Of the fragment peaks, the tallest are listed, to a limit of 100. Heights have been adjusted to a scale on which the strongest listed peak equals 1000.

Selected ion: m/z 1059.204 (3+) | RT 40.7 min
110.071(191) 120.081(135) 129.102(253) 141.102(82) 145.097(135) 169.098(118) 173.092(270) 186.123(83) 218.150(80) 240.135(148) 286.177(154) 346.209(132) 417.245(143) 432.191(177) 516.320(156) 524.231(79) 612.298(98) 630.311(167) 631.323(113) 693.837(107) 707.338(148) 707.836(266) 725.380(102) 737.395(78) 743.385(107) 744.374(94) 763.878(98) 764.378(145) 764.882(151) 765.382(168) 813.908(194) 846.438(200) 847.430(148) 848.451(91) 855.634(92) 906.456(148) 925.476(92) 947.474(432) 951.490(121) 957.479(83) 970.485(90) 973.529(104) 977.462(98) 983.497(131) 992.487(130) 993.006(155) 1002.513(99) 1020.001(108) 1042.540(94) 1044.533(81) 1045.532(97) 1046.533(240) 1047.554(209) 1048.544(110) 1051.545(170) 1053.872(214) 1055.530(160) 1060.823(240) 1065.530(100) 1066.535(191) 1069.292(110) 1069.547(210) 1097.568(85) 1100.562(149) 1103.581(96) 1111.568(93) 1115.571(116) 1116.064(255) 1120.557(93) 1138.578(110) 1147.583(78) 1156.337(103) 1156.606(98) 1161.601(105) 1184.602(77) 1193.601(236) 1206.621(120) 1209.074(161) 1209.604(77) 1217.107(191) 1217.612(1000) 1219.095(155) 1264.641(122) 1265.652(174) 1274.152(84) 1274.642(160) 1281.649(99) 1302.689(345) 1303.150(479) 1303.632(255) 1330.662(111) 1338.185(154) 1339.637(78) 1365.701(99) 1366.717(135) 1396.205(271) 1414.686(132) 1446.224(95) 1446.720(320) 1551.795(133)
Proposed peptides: {"TALTDAGLPDIGEHLVGQTAFVTGASDVAGAAK and a sodium ion in place of a proton (+21.982 Da), position not fixed by the fragments": 0.90}
Organism: Akkermansia muciniphila
Assignments: H immonium (110.071), F immonium (120.081), y1-H2O (129.102), y3²⁺ (145.097), b2 (173.092), y2 (218.150), b3 (286.177), y4 (346.209), y5 (417.245), y6 (516.320), b7-H2O (612.298), b7 (630.311), b14²⁺ (707.338), b8-H2O (725.380), b8 (743.385), b15²⁺ (763.878), b15²⁺ 13C (764.378), b15²⁺ 13C2 (764.882), b15²⁺ 13C3 (765.382), y10 (846.438), y11 (947.474), b10 (977.462), b20-NH3²⁺ (983.497), y12 (1046.533), b21²⁺ (1065.530), b12 (1147.583), y13 (1193.601), y25²⁺ (1217.107), y14 (1264.641), y14 13C (1265.652), b27²⁺ (1330.662), y15 (1365.701)

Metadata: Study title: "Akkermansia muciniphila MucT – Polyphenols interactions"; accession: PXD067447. The origin of the sample is Akkermansia muciniphila ATCC BAA-835. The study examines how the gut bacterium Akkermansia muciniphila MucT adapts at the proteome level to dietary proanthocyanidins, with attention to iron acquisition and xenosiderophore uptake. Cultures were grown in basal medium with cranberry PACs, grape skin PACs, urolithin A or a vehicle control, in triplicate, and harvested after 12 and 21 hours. Sample details: strain: MucT (ATCC BAA-835); material: cells; medium: basal medium; treatment: vehicle control; time: 12 h. Proteins were cut into peptides with trypsin. Acquisition details: instrument Orbitrap Exploris 480, fragmentation HCD.